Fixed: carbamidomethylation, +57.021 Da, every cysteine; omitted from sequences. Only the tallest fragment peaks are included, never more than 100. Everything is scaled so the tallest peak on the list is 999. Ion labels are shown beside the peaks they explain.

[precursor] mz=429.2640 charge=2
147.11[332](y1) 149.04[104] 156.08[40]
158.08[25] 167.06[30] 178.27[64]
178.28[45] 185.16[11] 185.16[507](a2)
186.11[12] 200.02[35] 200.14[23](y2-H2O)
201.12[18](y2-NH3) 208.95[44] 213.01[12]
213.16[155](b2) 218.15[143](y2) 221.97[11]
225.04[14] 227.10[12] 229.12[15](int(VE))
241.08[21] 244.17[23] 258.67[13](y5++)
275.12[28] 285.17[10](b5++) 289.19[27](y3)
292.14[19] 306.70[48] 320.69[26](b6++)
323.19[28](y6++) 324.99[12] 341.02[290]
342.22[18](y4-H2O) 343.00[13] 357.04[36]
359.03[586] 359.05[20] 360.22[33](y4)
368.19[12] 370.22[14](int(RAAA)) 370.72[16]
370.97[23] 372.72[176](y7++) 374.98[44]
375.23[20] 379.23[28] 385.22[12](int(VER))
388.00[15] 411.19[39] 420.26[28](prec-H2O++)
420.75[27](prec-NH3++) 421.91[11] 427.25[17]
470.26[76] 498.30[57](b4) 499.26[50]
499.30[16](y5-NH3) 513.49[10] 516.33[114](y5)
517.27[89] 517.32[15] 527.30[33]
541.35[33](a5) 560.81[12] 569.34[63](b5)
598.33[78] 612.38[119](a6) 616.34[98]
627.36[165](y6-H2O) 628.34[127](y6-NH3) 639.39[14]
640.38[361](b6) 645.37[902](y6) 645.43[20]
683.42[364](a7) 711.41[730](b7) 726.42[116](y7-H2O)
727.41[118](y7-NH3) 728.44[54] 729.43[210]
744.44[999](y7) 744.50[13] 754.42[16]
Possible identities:
1. IVERAAAK, confident, 99%
PTMs: none
Molecular formula: C37H68N12O11
Calculated monoisotopic mass: 856.5131 Da
Mass error: +0.5 ppm
Bonds covered: 7 of 7
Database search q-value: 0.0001
Order not shown by the fragments: none

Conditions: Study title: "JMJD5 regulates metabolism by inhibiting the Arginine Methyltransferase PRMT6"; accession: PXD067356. The study covers Homo sapiens and Mus musculus. Sample details: genotype: JMJD5 wild type. Peptides were generated by digestion with trypsin. The instrument in this experiment was Orbitrap Fusion Lumos; ions were fragmented by HCD.